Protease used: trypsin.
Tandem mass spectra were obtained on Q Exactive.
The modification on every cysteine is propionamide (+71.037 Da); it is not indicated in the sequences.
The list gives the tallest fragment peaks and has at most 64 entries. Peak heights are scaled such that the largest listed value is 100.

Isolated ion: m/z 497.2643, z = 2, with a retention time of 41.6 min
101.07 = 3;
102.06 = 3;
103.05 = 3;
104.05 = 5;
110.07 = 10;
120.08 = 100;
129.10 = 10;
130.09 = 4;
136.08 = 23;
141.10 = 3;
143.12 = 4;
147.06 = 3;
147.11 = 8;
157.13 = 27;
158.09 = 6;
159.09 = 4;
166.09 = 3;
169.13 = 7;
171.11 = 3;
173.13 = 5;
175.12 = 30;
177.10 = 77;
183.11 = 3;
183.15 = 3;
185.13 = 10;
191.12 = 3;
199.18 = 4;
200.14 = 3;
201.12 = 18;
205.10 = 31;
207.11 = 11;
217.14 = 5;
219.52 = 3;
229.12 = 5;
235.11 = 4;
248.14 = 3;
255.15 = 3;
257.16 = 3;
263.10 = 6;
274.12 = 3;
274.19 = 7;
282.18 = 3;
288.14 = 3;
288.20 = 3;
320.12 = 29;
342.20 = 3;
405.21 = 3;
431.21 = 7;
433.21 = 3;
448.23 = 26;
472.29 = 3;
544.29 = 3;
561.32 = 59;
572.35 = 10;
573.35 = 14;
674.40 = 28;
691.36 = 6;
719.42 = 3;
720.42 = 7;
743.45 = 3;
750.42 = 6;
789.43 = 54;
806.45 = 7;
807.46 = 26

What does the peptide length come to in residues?
It has 8 residues.

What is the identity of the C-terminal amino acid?
Arginine, i.e. R.

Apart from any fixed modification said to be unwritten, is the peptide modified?
No.

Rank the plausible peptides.
GFDILCVR, probability 99%

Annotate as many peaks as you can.
ion	m/z
F immonium	120.08
y1-NH3+	158.09
y1+	175.12
a2+	177.10
int(DI-CO)	201.12
b2+	205.10
int(DI)	229.12
int(FD-CO)	235.11
y2-NH3+	257.16
int(FD)	263.10
int(CV)	274.12
y2+	274.19
int(LC)	288.14
b3+	320.12
int(DIL)	342.20
a4+	405.21
y3-NH3+	431.21
b4+	433.21
y3+	448.23
y4-NH3+	544.29
y4+	561.32
y5+	674.40
y6+	789.43

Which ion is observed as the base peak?
m/z 120.08 is assigned as F immonium, that is, the immonium ion of phenylalanine.

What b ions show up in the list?
b2, b3 and b4.